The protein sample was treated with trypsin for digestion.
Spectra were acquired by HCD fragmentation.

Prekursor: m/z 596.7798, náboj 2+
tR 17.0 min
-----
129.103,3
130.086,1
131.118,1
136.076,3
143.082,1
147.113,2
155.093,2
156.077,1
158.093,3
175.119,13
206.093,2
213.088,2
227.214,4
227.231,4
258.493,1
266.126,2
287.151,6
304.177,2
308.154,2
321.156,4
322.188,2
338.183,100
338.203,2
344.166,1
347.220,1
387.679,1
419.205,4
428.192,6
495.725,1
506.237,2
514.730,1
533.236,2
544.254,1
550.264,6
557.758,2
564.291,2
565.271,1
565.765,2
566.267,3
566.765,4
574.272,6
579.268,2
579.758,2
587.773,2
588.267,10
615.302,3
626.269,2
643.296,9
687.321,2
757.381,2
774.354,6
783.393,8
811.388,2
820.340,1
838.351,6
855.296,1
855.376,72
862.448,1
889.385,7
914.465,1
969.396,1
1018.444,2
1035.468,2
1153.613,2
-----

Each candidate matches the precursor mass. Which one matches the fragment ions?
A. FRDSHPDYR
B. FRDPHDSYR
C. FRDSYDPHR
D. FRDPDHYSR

Option: A; peptide: FRDSHPDYR.

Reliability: 0.99
Explained peaks: 338.18 [y2], 855.38 [b7], 175.12 [y1], 588.27 [prec-NH3²⁺], 643.30 [b5], 889.39 [y7], 838.35 [b7-NH3], 287.15 [b2-NH3], 550.26 [y4], 428.19 [b7²⁺], 774.35 [y6], 321.16 [y2-NH3], 419.21 [b3], 615.30 [a5], 158.09 [y1-NH3], 136.08 [imm Y], 626.27 [b5-NH3], 533.24 [y4-NH3], 687.32 [y5], 1018.44 [b8], 304.18 [b2], 506.24 [b4], 587.77 [prec-H2O²⁺], 213.09 [int(PD)], 344.17 [y5²⁺], 514.73 [y8-NH3²⁺], 387.68 [y6²⁺]